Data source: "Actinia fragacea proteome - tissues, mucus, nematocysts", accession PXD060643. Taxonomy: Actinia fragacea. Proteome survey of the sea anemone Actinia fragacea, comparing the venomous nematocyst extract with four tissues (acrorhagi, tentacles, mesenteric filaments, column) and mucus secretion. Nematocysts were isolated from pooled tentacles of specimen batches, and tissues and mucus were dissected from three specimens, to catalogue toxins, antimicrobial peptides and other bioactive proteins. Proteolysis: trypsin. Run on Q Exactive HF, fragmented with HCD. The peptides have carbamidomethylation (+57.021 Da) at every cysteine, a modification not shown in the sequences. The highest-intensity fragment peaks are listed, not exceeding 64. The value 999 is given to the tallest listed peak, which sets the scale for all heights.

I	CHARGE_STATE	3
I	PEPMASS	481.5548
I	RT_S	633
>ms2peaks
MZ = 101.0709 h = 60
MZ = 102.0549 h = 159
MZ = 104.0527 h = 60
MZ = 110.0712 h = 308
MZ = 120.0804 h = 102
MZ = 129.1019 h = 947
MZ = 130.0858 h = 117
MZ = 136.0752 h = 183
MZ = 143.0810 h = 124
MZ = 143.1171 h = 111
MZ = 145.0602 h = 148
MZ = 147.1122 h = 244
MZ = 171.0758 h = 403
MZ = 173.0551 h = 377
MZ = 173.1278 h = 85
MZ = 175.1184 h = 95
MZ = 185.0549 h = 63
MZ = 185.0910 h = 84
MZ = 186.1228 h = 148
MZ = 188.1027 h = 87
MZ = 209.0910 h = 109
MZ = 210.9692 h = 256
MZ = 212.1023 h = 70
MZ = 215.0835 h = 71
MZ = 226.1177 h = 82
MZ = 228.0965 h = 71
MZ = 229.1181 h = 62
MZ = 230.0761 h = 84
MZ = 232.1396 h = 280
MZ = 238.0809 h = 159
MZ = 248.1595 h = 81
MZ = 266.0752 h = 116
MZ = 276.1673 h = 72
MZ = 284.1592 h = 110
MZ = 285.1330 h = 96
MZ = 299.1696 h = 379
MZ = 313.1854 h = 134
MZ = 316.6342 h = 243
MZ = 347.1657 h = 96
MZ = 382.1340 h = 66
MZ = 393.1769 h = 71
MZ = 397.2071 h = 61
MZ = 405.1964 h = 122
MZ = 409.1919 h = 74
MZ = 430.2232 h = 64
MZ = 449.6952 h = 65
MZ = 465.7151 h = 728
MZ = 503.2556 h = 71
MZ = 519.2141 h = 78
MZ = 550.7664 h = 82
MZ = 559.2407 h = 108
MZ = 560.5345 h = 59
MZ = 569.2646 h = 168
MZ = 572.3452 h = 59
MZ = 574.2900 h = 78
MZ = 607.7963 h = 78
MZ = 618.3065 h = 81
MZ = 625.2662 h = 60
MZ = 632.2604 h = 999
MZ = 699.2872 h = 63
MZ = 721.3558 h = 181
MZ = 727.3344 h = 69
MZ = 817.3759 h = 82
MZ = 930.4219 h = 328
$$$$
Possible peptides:
1. DGGP(ox)GLP(ox)GKP(ox)GDDGR - good
Monoisotopic mass: 1441.6434 Da; Matched intensity: 43%; Bonds covered: 10 of 14; Precursor neutral mass: 1441.643 Da; Order not shown by the fragments: D1-G2, G5-L6, G8-K9, G11-D12
Peak annotations:
a2: 145.06
b2: 173.06
y1: 175.12
int(GGP(ox)): 228.10
b3: 230.08
y2: 232.14
int(P(ox)GL): 284.16
int(P(ox)GK): 299.17
y6++: 316.63
y3: 347.17
b5-H2O: 382.13
int(P(ox)GLP(ox)): 397.21
y12+++: 405.20
y8++: 409.19
y9++: 465.72
y5: 519.21
y11++: 550.77
y6: 632.26
y8: 817.38
y9: 930.42